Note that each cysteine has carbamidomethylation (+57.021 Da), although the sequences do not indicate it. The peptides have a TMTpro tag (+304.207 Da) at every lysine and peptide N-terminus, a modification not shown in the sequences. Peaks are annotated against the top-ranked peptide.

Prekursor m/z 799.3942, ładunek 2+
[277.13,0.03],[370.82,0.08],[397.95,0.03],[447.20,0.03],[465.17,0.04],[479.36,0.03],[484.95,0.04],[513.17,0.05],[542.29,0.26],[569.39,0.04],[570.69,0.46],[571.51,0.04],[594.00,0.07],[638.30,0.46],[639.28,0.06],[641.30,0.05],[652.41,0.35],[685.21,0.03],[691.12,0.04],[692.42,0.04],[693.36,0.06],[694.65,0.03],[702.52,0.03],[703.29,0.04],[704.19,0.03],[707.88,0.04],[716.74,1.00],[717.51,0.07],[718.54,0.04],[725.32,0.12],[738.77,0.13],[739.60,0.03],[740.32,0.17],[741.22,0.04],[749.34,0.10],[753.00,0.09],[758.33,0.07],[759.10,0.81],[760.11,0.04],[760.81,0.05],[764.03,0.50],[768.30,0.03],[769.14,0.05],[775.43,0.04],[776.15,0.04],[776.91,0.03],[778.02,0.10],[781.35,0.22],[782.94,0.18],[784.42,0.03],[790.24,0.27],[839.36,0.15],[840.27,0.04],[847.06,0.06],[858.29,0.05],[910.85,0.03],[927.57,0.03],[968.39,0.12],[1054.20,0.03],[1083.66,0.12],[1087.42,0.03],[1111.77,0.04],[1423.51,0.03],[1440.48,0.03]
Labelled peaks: 759.10 = y6+; 858.29 = y7+ +V; 513.17 = b2+ +AH; 641.30 = b3+ +Q; 740.32 = b4+ +V; 839.36 = b5+ +V; 968.39 = b6+ +E; 542.29 = b7++ +D; 570.69 = b8++ +G; 652.41 = b9++ +Y; 716.74 = b10++ +E; 790.24 = precursor-H2O++; 760.11 = y6+ iso1
Call: AHQVVEDGYEF (prob. 99%)
Molecular formula: C66[13C]7H105N15[15N]2O23 | Calculated mass: 1596.7745 Da | Precursor mass error: -0.4 ppm | Matched intensity: 51% | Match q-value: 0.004 | Precursor neutral mass: 1596.774 Da | Peptide ends: one end was not made by the enzyme | Order not shown by the fragments: A1-H2

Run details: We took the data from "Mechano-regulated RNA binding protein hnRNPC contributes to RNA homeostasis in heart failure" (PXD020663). This one is from Homo sapiens. The study asks how extracellular matrix remodelling in heart failure changes the RNA-binding protein hnRNPC, its localisation to the sarcomeric Z-disk, and alternative splicing. The proteomics part uses hnRNPC immunoprecipitation and TMT-labelled quantitative proteomics. The peptides come from proteins digested with trypsin. How were the spectra acquired? On Orbitrap Fusion Lumos, using CID. Expect fragment mass errors of up to 0.5 m/z.